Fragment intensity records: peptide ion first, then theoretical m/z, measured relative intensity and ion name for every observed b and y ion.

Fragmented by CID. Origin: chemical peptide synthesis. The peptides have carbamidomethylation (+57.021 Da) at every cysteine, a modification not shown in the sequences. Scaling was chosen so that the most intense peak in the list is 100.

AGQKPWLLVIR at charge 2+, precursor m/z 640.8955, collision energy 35
257.124 6% (b3)
288.203 1% (y2)
307.223 1% (y5++)
385.219 2% (b4)
387.271 3% (y3)
391.221 1% (b7++)
400.263 1% (y6++)
447.763 1% (b8++)
448.789 1% (y7++)
482.272 1% (b5)
497.298 1% (b9++)
500.355 4% (y4)
512.837 10% (y8++)
576.866 1% (y9++)
605.377 3% (y10++)
613.440 4% (y5)
668.352 1% (b6)
781.436 2% (b7)
799.519 3% (y6)
894.520 3% (b8)
896.572 100% (y7)
993.588 2% (b9)
1024.667 4% (y8)
1106.672 3% (b10)
1152.725 1% (y9)
1209.747 1% (y10)

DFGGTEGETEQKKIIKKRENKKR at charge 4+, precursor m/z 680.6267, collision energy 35
216.158 1% (y3++)
263.103 25% (b2)
273.180 1% (y4++)
303.214 1% (y2)
320.124 8% (b3)
320.202 8% (y7+++)
337.701 1% (y5++)
362.900 1% (y8+++)
377.146 8% (b4)
400.595 1% (y9+++)
415.751 2% (y6++)
431.309 1% (y3)
438.289 4% (y10+++)
478.193 7% (b5)
479.799 3% (y7++)
480.988 5% (y11+++)
523.686 4% (y12+++)
543.846 5% (y8++)
545.274 2% (b15+++)
545.352 2% (y4)
587.972 2% (b16+++)
607.236 8% (b6)
609.386 5% (y14+++)
630.670 1% (b17+++)
640.276 1% (b12++)
643.069 17% (y15+++)
656.930 9% (y10++)
664.257 1% (b7)
674.394 1% (y5)
686.083 5% (y16+++)
704.323 3% (b13++)
720.978 6% (y11++)
760.865 5% (b14++)
781.787 100% (y19+++)
785.025 3% (y12++)
793.300 2% (b8)
800.794 81% (y20+++)
806.431 2% (b21+++)
817.407 2% (b15++)
849.055 35% (y13++)
849.129 35% (b22+++)
881.455 2% (b16++)
894.348 1% (b9)
913.576 4% (y14++)
945.502 1% (b17++)
958.590 1% (y7)
964.100 10% (y15++)
1023.390 1% (b10)
1023.553 1% (b18++)
1057.132 8% (y17++)
1086.685 1% (y8)
1088.074 1% (b19++)
1121.653 2% (y18++)
1145.095 1% (b20++)
1151.449 1% (b11)
1172.177 1% (y19++)
1200.688 1% (y20++)
1279.544 1% (b12)
1407.639 1% (b13)

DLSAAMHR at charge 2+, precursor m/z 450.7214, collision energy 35
175.119 23% (y1)
229.118 21% (b2)
293.150 3% (y5++)
312.178 7% (y2)
316.150 6% (b3)
336.666 27% (y6++)
387.187 15% (b4)
393.208 100% (y7++)
443.218 10% (y3)
458.225 3% (b5)
514.255 20% (y4)
585.293 15% (y5)
589.265 2% (b6)
672.325 33% (y6)
726.324 7% (b7)
785.409 1% (y7)

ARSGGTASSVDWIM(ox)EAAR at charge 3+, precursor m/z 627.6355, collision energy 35
175.119 1% (y1)
215.114 9% (b5++)
228.146 2% (b2)
246.156 24% (y2)
297.139 3% (y5++)
301.156 1% (b7++)
315.178 1% (b3)
317.193 8% (y3)
344.672 2% (b8++)
353.681 8% (y6++)
372.199 1% (b4)
388.188 3% (b9++)
437.723 16% (b10++)
446.236 35% (y4)
446.721 35% (y7++)
495.236 23% (b11++)
504.234 23% (y8++)
530.268 5% (b6)
553.769 6% (y9++)
588.276 41% (b12++)
593.271 61% (y5)
597.285 7% (y10++)
601.305 16% (b7)
640.801 3% (y11++)
644.818 32% (b13++)
676.319 1% (y12++)
688.337 9% (b8)
706.355 38% (y6)
718.335 14% (b14++)
726.843 1% (y13++)
775.369 10% (b9)
782.857 21% (b15++)
783.865 2% (y15++)
818.375 100% (b16++)
827.380 2% (y16++)
853.894 56% (b17++)
874.438 16% (b10)
892.435 24% (y7)
905.431 1% (y17++)
989.465 19% (b11)
1007.461 50% (y8)
1106.530 3% (y9)
1175.544 5% (b12)
1193.562 1% (y10)
1280.594 1% (y11)
1288.628 2% (b13)

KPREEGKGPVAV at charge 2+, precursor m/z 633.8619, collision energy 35
226.155 2% (b2)
314.195 1% (y7++)
382.256 3% (b3)
385.245 2% (y4)
442.266 10% (y5)
443.237 1% (y9++)
490.270 2% (b9++)
511.299 5% (b4)
521.288 11% (y10++)
539.804 63% (b10++)
569.814 14% (y11++)
570.361 2% (y6)
575.322 100% (b11++)
627.382 4% (y7)
640.341 3% (b5)
697.363 3% (b6)
756.425 2% (y8)
825.458 30% (b7)
882.479 5% (b8)
885.468 1% (y9)
979.532 1% (b9)
1041.569 2% (y10)
1078.600 2% (b10)
1138.621 1% (y11)
1149.637 1% (b11)

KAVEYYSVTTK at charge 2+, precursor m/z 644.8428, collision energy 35
200.139 4% (b2)
248.160 8% (y2)
268.158 1% (y5++)
296.160 1% (b5++)
299.208 9% (b3)
349.208 15% (y3)
377.692 1% (b6++)
421.208 1% (b7++)
428.250 9% (b4)
448.277 6% (y4)
470.742 1% (b8++)
521.266 1% (b9++)
535.309 20% (y5)
545.277 1% (y9++)
571.790 1% (b10++)
591.314 16% (b5)
698.372 44% (y6)
754.377 13% (b6)
841.409 6% (b7)
861.435 70% (y7)
940.477 20% (b8)
990.478 68% (y8)
1041.525 20% (b9)
1089.546 81% (y9)
1142.573 16% (b10)
1160.583 100% (y10)

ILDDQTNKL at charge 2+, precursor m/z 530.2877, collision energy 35
227.175 26% (b2)
260.197 4% (y2)
342.202 8% (b3)
359.690 1% (y6++)
374.240 5% (y3)
417.204 1% (y7++)
457.229 11% (b4)
464.740 19% (b8++)
473.746 8% (y8++)
475.287 8% (y4)
585.288 11% (b5)
603.346 7% (y5)
686.336 5% (b6)
718.373 12% (y6)
800.378 9% (b7)
833.400 100% (y7)
928.473 11% (b8)
946.484 11% (y8)

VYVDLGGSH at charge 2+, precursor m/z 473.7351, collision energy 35
156.077 2% (y1)
179.079 1% (y4++)
243.109 1% (y2)
263.139 47% (b2)
300.130 4% (y3)
342.669 2% (y7++)
357.152 19% (y4)
362.207 13% (b3)
424.201 2% (y8++)
470.236 1% (y5)
477.234 1% (b4)
585.263 33% (y6)
590.318 11% (b5)
647.340 3% (b6)
684.331 100% (y7)
704.361 1% (b7)
791.393 1% (b8)
847.394 4% (y8)

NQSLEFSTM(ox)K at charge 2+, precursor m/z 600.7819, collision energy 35
243.109 29% (b2)
294.148 3% (y2)
315.152 1% (y5++)
330.141 7% (b3)
379.673 9% (y6++)
395.196 9% (y3)
436.215 1% (y7++)
443.225 3% (b4)
479.731 1% (y8++)
482.228 28% (y4)
543.760 5% (y9++)
572.267 12% (b5)
629.296 33% (y5)
719.336 7% (b6)
758.339 47% (y6)
806.368 3% (b7)
871.423 34% (y7)
907.416 1% (b8)
958.455 100% (y8)
1054.451 3% (b9)
1086.514 1% (y9)

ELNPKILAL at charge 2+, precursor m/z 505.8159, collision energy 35
203.139 32% (y2)
243.134 15% (b2)
279.205 1% (y5++)
316.223 6% (y3)
327.731 6% (y6++)
357.177 14% (b3)
384.753 26% (y7++)
404.750 2% (b7++)
429.307 8% (y4)
440.269 100% (b8++)
454.230 3% (b4)
557.402 4% (y5)
582.325 1% (b5)
654.455 63% (y6)
695.409 2% (b6)
768.498 32% (y7)
808.493 17% (b7)
879.530 17% (b8)
881.582 7% (y8)

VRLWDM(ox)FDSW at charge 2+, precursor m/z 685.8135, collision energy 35
205.097 17% (y1)
256.177 19% (b2)
292.129 47% (y2)
335.687 1% (b5++)
369.261 8% (b3)
407.156 8% (y3)
409.205 1% (b6++)
482.739 3% (b7++)
540.253 8% (b8++)
554.225 22% (y4)
555.340 57% (b4)
583.769 62% (b9++)
636.279 3% (y9++)
670.367 27% (b5)
701.260 9% (y5)
816.287 24% (y6)
817.403 50% (b6)
964.471 43% (b7)
1002.366 7% (y7)
1079.498 100% (b8)
1115.450 26% (y8)
1166.530 98% (b9)
1271.551 1% (y9)

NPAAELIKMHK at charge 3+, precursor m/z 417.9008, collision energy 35
142.589 1% (y2++)
147.113 7% (y1)
208.110 1% (y3++)
212.103 21% (b2)
272.157 6% (y4++)
283.140 10% (b3)
284.172 3% (y2)
328.699 2% (y5++)
354.177 3% (b4)
385.241 22% (y6++)
415.212 1% (y3)
419.245 1% (b8++)
449.763 9% (y7++)
483.220 7% (b5)
485.281 75% (y8++)
520.800 100% (y9++)
543.307 3% (y4)
553.295 34% (b10++)
569.326 79% (y10++)
596.304 4% (b6)
656.391 1% (y5)
709.388 2% (b7)
837.483 1% (b8)
968.523 1% (b9)
969.555 1% (y8)

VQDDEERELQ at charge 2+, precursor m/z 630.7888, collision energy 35
228.134 18% (b2)
260.160 7% (y2)
343.161 7% (b3)
389.203 1% (y3)
402.198 1% (y6++)
436.691 1% (b7++)
458.188 7% (b4)
501.212 9% (b8++)
545.304 17% (y4)
557.754 18% (b9++)
581.255 17% (y9++)
587.231 4% (b5)
674.347 16% (y5)
716.273 4% (b6)
803.389 12% (y6)
872.374 10% (b7)
918.416 14% (y7)
1001.417 20% (b8)
1033.443 87% (y8)
1114.501 100% (b9)
1161.502 1% (y9)

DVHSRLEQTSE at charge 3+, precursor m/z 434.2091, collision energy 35
148.060 28% (y1)
215.103 1% (b2)
220.100 1% (b4++)
235.092 8% (y2)
298.151 1% (b5++)
336.140 1% (y3)
352.162 4% (b3)
354.693 1% (b6++)
419.214 4% (b7++)
431.717 1% (y7++)
439.194 1% (b4)
464.199 1% (y4)
475.233 1% (y8++)
483.244 8% (b8++)
533.767 44% (b9++)
543.762 1% (y9++)
577.283 100% (b10++)
593.241 1% (y5)
593.297 1% (y10++)
595.295 2% (b5)
706.325 1% (y6)
708.379 1% (b6)
837.421 1% (b7)
949.458 1% (y8)
965.480 1% (b8)
1066.528 1% (b9)